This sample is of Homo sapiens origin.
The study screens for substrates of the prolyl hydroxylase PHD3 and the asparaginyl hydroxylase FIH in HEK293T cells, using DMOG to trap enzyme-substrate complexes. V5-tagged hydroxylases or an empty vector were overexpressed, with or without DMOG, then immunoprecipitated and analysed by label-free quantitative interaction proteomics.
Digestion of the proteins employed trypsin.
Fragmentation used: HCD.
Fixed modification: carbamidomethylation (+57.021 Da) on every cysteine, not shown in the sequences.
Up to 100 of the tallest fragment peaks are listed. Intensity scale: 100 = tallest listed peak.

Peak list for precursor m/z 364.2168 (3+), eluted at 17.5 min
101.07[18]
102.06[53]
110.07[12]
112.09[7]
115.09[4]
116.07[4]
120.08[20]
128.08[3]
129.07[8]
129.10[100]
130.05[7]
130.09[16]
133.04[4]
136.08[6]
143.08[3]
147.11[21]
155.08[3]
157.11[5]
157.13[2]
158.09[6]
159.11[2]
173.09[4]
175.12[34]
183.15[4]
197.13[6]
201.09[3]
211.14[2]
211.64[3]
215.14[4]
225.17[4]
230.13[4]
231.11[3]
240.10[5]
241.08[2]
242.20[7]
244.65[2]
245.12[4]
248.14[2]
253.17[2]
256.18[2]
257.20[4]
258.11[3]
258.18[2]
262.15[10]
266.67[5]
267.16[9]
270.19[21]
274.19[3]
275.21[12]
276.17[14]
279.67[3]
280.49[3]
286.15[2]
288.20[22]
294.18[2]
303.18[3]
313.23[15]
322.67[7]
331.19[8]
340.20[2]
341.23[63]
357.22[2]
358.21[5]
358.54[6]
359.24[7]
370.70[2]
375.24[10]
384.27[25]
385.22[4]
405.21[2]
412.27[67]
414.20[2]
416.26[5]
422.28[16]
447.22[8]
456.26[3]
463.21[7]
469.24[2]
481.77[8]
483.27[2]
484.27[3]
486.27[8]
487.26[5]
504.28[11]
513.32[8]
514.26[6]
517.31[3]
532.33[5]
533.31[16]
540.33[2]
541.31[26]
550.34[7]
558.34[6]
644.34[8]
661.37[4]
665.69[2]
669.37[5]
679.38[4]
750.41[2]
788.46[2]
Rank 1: RLAAEQFKK, probability 0.99
Mods: none
Molecular formula: C49H83N15O13
Calculated monoisotopic mass: 1089.6295 Da
Error: -0.8 ppm
Bonds covered: 7 of 8
Source protein: A-kinase anchor protein 8 (AKAP8, O43823)
Protein's organism: Homo sapiens
Precursor neutral mass: 1089.629 Da
Interpreted peaks: immonium Q 101.07 | immonium E 102.06 | immonium R-NH3 112.09 | immonium F 120.08 | y1-H2O+ 129.10 | y1-NH3+ 130.09 | y1+ 147.11 | y3++ 211.64 | a2+ 242.20 | b2-NH3+ 253.17 | y2-H2O+ 257.20 | y2-NH3+ 258.18 | b5-H2O++ 262.15 | y4-NH3++ 267.16 | b2+ 270.19 | y2+ 275.21 | a3+ 313.23 | y5-H2O++ 331.19 | y5++ 340.20 | b3+ 341.23 | prec-H2O+++ 358.21 | prec-NH3+++ 358.54 | a4+ 384.27 | b4+ 412.27 | y3+ 422.28 | a5+ 513.32 | y4-H2O+ 532.33 | y4-NH3+ 533.31 | b5+ 541.31 | y4+ 550.34 | y5-H2O+ 661.37 | b6+ 669.37 | y5+ 679.38 | y6+ 750.41